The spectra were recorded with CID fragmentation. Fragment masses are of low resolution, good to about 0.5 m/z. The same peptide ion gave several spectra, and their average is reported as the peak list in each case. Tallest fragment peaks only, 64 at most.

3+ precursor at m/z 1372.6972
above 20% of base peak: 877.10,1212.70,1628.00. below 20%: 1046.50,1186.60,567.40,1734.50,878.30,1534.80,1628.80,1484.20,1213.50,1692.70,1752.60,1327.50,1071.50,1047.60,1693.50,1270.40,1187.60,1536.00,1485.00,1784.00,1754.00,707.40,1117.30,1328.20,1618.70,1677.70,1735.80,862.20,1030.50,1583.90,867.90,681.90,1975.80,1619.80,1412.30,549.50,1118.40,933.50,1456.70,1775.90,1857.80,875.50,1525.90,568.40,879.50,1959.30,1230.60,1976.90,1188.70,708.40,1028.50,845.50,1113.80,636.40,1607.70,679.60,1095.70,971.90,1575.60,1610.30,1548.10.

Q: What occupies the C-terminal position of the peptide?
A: The residue is lysine (K).

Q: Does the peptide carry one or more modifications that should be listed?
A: No modifications to list.

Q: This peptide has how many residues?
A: 41 residues.

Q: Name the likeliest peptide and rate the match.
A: SDFSLVNVSVTGSVANDPSVSSTIPPAQELAPAPVDPSVHK (99%)

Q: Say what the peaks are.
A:
* 567.40 = y5
* 568.40 = y5 M+1
* 862.20 = b8
* 877.10 = y17^2
* 933.50 = y18^2
* 1030.50 = b10-H2O
* 1046.50 = y10
* 1047.60 = y10 M+1
* 1071.50 = y21^2
* 1212.70 = y24^2
* 1230.60 = y12
* 1327.50 = y26^2
* 1412.30 = y28^2
* 1484.20 = y30^2
* 1534.80 = y31^2
* 1618.70 = y33-H2O^2
* 1628.00 = y33^2
* 1692.70 = b17
* 1693.50 = b17 M+1
* 1734.50 = y35^2
* 1735.80 = y17-NH3
* 1752.60 = y17
* 1784.00 = y36^2
* 1975.80 = b20
* 1976.90 = b20 M+1

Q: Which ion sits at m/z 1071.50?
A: The m/z 1071.50 peak is y21^2, meaning the last 21 residues (SSTIPPAQELAPAPVDPSVHK), charge 2+.

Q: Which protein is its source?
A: Inorganic pyrophosphatase (ppa1, P19117), residues 240 to 280.

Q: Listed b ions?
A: b8, b17 and b20.